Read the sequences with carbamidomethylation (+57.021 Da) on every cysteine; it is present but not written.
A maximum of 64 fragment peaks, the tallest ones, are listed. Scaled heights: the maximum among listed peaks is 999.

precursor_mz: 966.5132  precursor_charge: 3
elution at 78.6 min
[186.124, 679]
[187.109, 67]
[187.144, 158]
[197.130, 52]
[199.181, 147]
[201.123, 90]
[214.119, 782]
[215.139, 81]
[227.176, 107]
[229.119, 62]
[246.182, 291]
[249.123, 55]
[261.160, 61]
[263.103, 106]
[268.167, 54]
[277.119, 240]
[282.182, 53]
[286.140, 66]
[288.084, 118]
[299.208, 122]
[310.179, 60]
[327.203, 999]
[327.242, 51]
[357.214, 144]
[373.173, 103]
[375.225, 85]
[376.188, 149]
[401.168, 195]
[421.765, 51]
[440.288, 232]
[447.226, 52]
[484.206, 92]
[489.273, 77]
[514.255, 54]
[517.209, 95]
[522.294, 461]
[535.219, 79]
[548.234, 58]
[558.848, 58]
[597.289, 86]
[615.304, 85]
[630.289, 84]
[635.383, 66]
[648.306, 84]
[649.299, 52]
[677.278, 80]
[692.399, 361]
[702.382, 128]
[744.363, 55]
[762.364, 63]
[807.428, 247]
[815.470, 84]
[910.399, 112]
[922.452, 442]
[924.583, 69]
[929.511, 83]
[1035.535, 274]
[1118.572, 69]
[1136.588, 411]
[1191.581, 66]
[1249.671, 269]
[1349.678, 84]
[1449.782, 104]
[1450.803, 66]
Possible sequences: {"NVLIFDLGGGTFDVSILTIDDGIFEVK": 0.99}
Elemental formula: C134H209N29O42; Share of listed intensity explained: 84%; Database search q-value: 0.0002; Order not fixed by the main ion series: N1-V2, F5-D6, G10-D13, S15-I16, V26-K27
Fragment assignments: 186.124 a(2)+; 187.109 int VS; 187.144 int LT-CO; 197.130 int LT-H2O; 199.181 int LI-CO; 201.123 int SI; 214.119 b(2)+; 215.139 int LT; 227.176 int LI; 229.119 int DL; 246.182 y(2)+; 249.123 int TF; 261.160 int IF; 263.103 int FD; 277.119 int FE; 286.140 int DLG; 288.084 int DDG; 299.208 a(3)+; 310.179 b(3)-NH3+; 327.203 b(3)+; 357.214 y(3)-H2O+; 375.225 y(3)+; 376.188 int IFD; 401.168 int IDDG; 440.288 b(4)+; 447.226 int GIFE; 489.273 int LIFD; 522.294 y(4)+; 635.383 y(5)+; 692.399 y(6)+; 702.382 b(6)+; 807.428 y(7)+; 815.470 b(7)+; 922.452 y(8)+; 929.511 b(9)+; 1035.535 y(9)+; 1118.572 y(10)-H2O+; 1136.588 y(10)+; 1249.671 y(11)+; 1349.678 b(13)+; 1449.782 y(13)+

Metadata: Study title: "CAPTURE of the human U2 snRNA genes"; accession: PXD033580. Sampled organism(s): Homo sapiens. CRISPR affinity purification in situ of regulatory elements (CAPTURE) was used to identify proteins associated with the tandemly repeated human U2 snRNA genes. HEK293 cells stably expressing biotinylated dCas9 and BirA were transfected with a guide RNA targeting the distal sequence element (DSE, guide 3) or the proximal sequence element (PSE, guide 6), or left without guide as a negative control. Crosslinked chromatin was pulled down with streptavidin and the proteins were identified by mass spectrometry. The sample: strain: HEK293 stably expressing dCas9BAP and BirA; material: crosslinked chromatin; treatment: no guide (dCas9 alone); extract: streptavidin pull-down of biotinylated dCas9 (CAPTURE). Digestion was done with trypsin. The peptide ions were fragmented by HCD; the mass spectrometer was Q Exactive.